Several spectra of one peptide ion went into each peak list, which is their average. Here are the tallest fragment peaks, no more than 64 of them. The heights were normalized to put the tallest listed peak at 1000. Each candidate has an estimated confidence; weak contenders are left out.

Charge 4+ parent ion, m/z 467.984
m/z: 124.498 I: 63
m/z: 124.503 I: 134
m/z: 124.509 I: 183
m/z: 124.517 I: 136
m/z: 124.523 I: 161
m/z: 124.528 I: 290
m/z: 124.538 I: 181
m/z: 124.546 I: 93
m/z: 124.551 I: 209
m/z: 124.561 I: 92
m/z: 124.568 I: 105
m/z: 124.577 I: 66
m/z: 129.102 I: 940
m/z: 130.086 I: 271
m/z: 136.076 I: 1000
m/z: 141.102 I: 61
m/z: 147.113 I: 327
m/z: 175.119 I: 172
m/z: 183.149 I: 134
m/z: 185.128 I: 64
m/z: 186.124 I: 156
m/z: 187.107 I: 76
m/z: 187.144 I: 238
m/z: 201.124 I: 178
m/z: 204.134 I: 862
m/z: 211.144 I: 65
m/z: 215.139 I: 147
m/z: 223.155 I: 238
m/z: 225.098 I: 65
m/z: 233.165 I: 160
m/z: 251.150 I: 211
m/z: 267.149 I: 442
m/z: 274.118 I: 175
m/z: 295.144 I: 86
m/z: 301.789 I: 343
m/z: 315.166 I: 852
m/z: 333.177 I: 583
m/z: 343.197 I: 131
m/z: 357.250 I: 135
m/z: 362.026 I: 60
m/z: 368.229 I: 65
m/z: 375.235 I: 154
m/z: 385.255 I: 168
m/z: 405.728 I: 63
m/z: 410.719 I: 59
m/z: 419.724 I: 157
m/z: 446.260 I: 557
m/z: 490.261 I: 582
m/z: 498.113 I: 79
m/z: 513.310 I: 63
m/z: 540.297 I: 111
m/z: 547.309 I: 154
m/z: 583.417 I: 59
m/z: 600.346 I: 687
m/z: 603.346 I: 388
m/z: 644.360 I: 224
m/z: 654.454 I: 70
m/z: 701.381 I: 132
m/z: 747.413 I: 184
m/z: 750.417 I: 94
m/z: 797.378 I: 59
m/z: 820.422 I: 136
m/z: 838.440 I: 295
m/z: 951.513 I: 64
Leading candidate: KVDIGTSHIAGY(ph)TLEGK - favoured, 80%; alternatively KVDIGT(ph)SHIAGYTLEGK - outside chance, 5%; alternatively KVDIGTSHIAGYT(ph)LEGK - outside chance, 5%; alternatively KVDIGTS(ph)HIAGYTLEGK - outside chance, 5%
Protein match: Erythronate-4-phosphate dehydrogenase (pdxB, P05459) | Residues: 247-263 | Organism: Escherichia coli
Ions assigned under the best match:
* 147.113 = y1
* 204.134 = y2
* 333.177 = y3
* 446.260 = y4
* 547.309 = y5
* 343.197 = b3
* 701.381 = b7
* 838.440 = b8
* 419.724 = b8²⁺
* 540.297 = b11²⁺
* 129.102 = y1-H2O
* 130.086 = y1-NH3
* 186.124 = y2-H2O
* 187.107 = y2-NH3
* 315.166 = y3-H2O
* 211.144 = b2-NH3
* 820.422 = b8-H2O
* 410.719 = b8-H2O²⁺
* 185.128 = int IA
* 187.144 = int TL-CO
* 215.139 = int TL
* 223.155 = int HI-CO
* 225.098 = int SH
* 251.150 = int HI
* 136.076 = Y immonium

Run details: Species sampled: Escherichia coli. Fragment ions were generated by HCD.